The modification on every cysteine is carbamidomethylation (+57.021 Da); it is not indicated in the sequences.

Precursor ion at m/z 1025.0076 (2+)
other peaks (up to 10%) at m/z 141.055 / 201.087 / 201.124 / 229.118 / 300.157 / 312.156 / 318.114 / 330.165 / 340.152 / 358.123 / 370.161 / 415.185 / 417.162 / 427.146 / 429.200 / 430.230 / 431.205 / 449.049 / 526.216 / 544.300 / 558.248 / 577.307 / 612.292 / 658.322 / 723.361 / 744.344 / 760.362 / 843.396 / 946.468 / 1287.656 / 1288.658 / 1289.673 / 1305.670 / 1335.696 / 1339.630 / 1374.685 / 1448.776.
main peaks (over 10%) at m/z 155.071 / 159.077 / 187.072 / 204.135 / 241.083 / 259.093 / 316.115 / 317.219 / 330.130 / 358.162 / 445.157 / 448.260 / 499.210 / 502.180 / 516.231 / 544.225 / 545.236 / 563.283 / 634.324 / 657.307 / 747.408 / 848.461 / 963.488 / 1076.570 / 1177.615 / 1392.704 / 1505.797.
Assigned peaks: -
Proposed peptide: not identified
Neutral mass: 2048.001 Da

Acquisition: The sample under study is from Sus scrofa domesticus. Sample details: material: decellularized heart extracellular matrix hydrogel. enzyme=trypsin. Mass spectrometer Q Exactive HF, fragmentation HCD.